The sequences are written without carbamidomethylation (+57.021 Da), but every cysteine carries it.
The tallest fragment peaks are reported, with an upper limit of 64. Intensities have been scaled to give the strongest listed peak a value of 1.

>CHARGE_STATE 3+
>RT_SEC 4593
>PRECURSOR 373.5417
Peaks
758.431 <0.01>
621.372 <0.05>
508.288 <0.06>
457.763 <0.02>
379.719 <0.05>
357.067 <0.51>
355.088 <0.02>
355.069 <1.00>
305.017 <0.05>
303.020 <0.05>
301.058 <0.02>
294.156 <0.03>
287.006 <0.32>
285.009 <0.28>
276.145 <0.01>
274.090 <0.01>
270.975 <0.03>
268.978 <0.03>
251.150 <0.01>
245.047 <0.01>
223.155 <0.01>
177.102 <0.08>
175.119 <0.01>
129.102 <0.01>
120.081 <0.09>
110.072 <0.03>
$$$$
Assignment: GFGVHISFVR
Posterior probability: 90%
Modifications: none | Elemental formula: C53H79N15O12 | Error: +0.0 ppm | Share of listed intensity explained: 14% | Bonds covered: 5 of 9 | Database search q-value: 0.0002 | Species: Phaffia rhodozyma | Precursor neutral mass: 1117.603 Da
Assignments:
175.119  y(1)
508.288  y(4)
621.372  y(5)
758.431  y(6)
379.719  y(6)++
457.763  y(8)++
177.102  a(2)
110.072  immonium H
120.081  immonium F

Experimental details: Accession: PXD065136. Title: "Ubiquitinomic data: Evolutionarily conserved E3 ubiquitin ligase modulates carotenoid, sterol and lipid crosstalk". The sample was sourced from Phaffia rhodozyma. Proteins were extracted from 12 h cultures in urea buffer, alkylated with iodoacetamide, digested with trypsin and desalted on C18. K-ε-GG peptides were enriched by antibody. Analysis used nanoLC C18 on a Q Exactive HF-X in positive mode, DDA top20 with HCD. Experimental condition: strain: CBS 6938; genotype: wild type; material: cells; time: 12 h culture; extract: K-ε-GG ubiquitin remnant peptide enrichment. The proteins had been digested by trypsin. Data were collected with HCD fragmentation on Q Exactive HF-X.